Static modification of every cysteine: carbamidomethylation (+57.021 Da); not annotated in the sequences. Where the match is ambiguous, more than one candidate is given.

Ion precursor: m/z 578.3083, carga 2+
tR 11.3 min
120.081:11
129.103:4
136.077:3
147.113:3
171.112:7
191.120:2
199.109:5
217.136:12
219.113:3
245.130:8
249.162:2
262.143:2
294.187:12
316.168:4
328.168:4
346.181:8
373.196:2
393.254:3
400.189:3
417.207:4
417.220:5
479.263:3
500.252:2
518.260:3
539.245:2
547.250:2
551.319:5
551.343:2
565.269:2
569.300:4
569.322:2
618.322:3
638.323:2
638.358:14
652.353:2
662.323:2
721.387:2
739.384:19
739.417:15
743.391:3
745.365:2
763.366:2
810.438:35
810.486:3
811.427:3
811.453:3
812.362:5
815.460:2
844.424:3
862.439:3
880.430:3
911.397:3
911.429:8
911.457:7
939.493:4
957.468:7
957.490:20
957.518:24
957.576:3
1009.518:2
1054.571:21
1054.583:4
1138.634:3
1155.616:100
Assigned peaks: y_1 = 147.113, y_2 = 294.187, y_3 = 393.254, y_5 = 551.319, y_6 = 638.358, y_7 = 739.384, y_8 = 810.438, y_9 = 957.518, y_9^2+ = 479.263, y_10 = 1054.571, b_2 = 199.109, b_3 = 346.181, b_4 = 417.207, b_5 = 518.260, b_7 = 662.323, b_8 = 763.366, b_9 = 862.439, b_10 = 1009.518, y_1-H2O = 129.103, y_7-H2O = 721.387, y_9-H2O = 939.493, b_3-H2O = 328.168, b_5-H2O = 500.252, b_8-H2O = 745.365, b_9-H2O = 844.424, a_2 = 171.112, prec-H2O^2+ = 569.300, prec = 1155.616, internal-FA-CO = 191.120, internal-PF-CO = 217.136, internal-FA = 219.113, internal-PF = 245.130, internal-PFA = 316.168, internal-PFAT = 417.220, immonium F = 120.081
Proposed peptide: TPFATSGTVFK
Probability correct: 0.99
Runners-up: -
Mods: none | Chemical formula: C54H82N12O16 | Calculated monoisotopic mass: 1154.5972 Da | Mass error: +4.2 ppm | Bonds covered: 10 of 10 | From protein: acetyl-CoA C-acyltransferase (A0A0K0EJT4) | Location: 37-47 | Taxon: Strongyloides stercoralis | Neutral mass: 1154.602 Da | Residues the ladder does not order: none

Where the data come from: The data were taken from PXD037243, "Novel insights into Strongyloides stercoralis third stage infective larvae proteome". Source species: Strongyloides stercoralis. Peptides were generated by digestion with trypsin. The peptides were measured on TripleTOF 5600.